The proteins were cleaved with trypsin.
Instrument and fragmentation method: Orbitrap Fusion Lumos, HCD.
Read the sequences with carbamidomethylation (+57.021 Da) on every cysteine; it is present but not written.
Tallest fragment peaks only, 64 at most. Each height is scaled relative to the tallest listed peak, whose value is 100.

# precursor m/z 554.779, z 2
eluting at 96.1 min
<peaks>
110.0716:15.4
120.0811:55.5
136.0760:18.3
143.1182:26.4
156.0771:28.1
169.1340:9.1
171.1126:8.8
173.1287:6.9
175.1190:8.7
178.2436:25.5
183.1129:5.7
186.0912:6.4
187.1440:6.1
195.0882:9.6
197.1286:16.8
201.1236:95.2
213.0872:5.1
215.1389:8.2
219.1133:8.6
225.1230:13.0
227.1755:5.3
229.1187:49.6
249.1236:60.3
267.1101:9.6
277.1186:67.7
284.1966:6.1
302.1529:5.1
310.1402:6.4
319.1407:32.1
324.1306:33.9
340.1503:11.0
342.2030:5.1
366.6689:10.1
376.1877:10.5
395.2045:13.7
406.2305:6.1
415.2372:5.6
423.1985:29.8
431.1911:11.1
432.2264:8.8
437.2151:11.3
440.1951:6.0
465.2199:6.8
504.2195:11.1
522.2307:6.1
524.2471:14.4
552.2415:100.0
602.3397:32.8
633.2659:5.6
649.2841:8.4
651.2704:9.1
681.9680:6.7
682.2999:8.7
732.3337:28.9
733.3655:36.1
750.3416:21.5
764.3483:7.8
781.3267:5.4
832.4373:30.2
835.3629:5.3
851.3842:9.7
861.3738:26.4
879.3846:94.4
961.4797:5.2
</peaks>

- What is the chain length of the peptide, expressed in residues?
  It has 9 residues.

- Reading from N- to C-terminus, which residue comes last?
  Histidine, i.e. H.

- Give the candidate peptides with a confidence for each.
  1. FEVMGLLYH (very high)

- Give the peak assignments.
  immonium H 110.07
immonium F 120.08
immonium Y 136.08
y(1) 156.08
a(2) 249.12
b(2) 277.12
internal GLL 284.20
internal MGL 302.15
y(2) 319.14
b(3) 376.19
internal MGLL 415.24
y(3) 432.23
y(5) 602.34
y(6) 733.37
y(7) 832.44
y(8) 961.48

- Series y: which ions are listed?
  y1, y2, y3, y5, y6, y7 and y8.

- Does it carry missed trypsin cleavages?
  Missed cleavages: none.